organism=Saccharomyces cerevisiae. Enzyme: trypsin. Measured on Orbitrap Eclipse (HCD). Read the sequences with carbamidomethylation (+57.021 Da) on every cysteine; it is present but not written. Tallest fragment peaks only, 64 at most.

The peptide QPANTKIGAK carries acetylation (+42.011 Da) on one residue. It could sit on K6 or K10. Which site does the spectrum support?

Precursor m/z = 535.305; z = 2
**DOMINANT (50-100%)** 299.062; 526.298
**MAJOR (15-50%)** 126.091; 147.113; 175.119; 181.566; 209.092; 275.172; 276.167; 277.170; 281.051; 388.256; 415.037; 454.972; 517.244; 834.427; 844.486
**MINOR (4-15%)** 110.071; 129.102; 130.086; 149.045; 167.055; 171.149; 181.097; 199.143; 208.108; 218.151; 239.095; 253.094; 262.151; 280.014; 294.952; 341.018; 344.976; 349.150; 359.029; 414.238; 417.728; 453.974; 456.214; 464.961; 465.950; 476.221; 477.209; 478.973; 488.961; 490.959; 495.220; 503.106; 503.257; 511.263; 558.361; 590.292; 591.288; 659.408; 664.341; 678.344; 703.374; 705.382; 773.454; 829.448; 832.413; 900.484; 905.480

Assigned site K6: QPANTK(+42.01)IGAK. The fragment evidence, y1 at 147.113, y3 at 275.172 and y4 at 388.256, agrees with K6 but not with K10.

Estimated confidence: 0.99
Matched peaks:
- 147.113: y1
- 218.151: y2
- 275.172: y3
- 388.256: y4
- 558.361: y5
- 659.408: y6
- 773.454: y7
- 844.486: y8
- 129.102: y1-H2O
- 130.086: y1-NH3
- 414.238: y8-NH3^2
- 208.108: b2-H2O
- 209.092: b2-NH3
- 495.220: b5-NH3
- 664.341: b6-H2O
- 417.728: b8-H2O^2
- 905.480: b9-H2O
- 526.298: prec-H2O^2
- 126.091: imm K(ac)-NH3